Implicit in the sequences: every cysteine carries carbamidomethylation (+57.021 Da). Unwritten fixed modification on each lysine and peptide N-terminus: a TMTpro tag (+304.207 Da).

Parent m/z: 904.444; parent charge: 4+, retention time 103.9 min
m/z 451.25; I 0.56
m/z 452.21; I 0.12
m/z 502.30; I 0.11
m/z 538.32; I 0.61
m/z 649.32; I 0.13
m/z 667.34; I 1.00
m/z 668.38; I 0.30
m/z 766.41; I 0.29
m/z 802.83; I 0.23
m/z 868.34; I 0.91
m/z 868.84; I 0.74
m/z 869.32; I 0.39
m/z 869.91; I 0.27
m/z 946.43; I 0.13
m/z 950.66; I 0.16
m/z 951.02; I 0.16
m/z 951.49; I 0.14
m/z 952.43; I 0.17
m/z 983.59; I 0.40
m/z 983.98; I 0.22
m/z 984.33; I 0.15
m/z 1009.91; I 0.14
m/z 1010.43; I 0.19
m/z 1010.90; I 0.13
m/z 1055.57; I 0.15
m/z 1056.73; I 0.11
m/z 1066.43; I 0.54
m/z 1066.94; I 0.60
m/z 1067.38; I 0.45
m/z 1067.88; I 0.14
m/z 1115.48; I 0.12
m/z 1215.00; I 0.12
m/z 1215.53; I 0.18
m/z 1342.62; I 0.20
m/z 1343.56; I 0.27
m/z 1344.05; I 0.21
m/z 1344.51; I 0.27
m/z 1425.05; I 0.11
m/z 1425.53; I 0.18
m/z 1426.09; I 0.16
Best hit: SHCLAEVENDEM[+15.9949]PADLPSLAADYVESK, probability 0.98
Modifications: oxidation on M12
Elemental formula: C142[13C]14H246N34[15N]4O55S2
Calculated mass: 3613.7413 Da
Intensity explained: 49%
Bond coverage: 10 of 26
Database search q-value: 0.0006
Observed mass: 3613.747 Da
Ions assigned: 667.34 y(3) | 868.34 b(12)^2 | 538.32 y(2) | 1066.94 b(16)^2 | 451.25 y(1) | 668.38 y(3) isotope | 766.41 y(4) | 1343.56 b(22)^2 | 1010.43 b(15)^2 | 1215.53 b(19)^2 | 1425.53 b(23)^2 | 952.43 b(14)^2 | 649.32 y(3)-H2O | 452.21 y(1) isotope | 1115.48 y(7) or b(17)^2

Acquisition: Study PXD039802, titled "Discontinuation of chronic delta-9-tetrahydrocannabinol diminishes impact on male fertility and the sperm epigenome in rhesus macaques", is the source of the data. Material from Macaca mulatta was analysed. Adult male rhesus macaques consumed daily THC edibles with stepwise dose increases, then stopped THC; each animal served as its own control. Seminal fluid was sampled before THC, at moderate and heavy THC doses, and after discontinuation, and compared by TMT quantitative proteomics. Recorded for this sample: run type: fraction series; material: seminal fluid; mixed conditions: pre-THC, moderate THC, heavy THC and post-discontinuation samples plus pooled reference. Digestion of the proteins employed trypsin. Spectra were acquired on Orbitrap Fusion. Expect fragment mass errors of up to 0.5 m/z.